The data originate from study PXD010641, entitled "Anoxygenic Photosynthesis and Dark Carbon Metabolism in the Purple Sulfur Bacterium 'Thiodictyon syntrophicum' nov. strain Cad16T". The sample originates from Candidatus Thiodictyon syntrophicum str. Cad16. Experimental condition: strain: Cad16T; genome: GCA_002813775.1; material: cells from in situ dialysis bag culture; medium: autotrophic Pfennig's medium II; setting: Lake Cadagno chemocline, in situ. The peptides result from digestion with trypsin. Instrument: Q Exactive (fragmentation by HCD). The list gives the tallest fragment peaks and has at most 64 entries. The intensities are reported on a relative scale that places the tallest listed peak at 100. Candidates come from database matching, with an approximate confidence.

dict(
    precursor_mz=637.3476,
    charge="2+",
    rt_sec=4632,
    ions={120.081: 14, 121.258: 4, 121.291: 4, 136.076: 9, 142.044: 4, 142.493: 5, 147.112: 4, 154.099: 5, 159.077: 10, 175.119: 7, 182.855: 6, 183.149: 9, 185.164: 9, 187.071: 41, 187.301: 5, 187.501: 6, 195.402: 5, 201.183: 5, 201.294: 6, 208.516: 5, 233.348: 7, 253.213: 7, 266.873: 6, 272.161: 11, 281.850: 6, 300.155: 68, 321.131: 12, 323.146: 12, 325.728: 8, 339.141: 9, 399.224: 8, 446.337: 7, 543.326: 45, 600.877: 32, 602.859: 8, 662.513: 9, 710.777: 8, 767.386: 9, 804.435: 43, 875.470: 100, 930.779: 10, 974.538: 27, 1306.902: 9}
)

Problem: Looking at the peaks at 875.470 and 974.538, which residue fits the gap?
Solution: A gap of 99.068 fits valine (V), residue mass 99.068.

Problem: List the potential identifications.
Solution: DALVANFPGLTR
Probability: 0.99
Lower-ranked matches: none in contention

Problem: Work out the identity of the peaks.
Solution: imm(F) = 120.081 | a2 = 159.077 | y1 = 175.119 | b2 = 187.071 | a3 = 272.161 | b3 = 300.155 | b4 = 399.224 | y5 = 543.326 | y7 = 804.435 | y8 = 875.470 | y9 = 974.538

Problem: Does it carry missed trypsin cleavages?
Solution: No.